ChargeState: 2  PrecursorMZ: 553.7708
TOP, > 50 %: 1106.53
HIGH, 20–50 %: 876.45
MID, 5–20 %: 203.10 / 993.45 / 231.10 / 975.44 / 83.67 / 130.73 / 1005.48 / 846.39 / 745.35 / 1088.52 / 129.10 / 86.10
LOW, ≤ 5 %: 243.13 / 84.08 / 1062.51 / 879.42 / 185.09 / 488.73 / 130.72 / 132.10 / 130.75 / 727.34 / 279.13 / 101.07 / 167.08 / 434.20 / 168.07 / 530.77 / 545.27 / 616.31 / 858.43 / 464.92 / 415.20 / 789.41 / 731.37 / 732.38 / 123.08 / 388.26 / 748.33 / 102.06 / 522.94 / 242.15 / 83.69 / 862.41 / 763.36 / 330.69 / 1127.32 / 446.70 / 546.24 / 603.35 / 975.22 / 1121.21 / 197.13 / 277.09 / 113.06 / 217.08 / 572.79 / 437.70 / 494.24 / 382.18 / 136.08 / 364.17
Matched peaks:
132.10: y1
330.69: y5^2+
789.41: y6
876.45: y7
1005.48: y8
231.10: b2
731.37: b6
846.39: b7
975.44: b8
243.13: y2-H2O
858.43: y7-H2O
494.24: y8-H2O^2+
203.10: a2
1106.53: p
84.08: immonium K-NH3
86.10: immonium L/I
102.06: immonium E
Best match: TESERKDEL
Probability correct: 0.99
Modifications: none; Theoretical neutral mass: 1105.5251 Da; Cleavages seen: 7 of 8; Precursor neutral mass: 1105.527 Da; Order not shown by the fragments: R5-K6

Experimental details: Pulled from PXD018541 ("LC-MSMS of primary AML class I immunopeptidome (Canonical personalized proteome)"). The sample material stems from Homo sapiens. Recorded for this sample: material: xenograft tumor from NSG mouse; clinical group: acute myeloid leukemia; extract: MHC class I peptides. The peptides went into the measurement without being digested by a protease. Run on Q Exactive HF.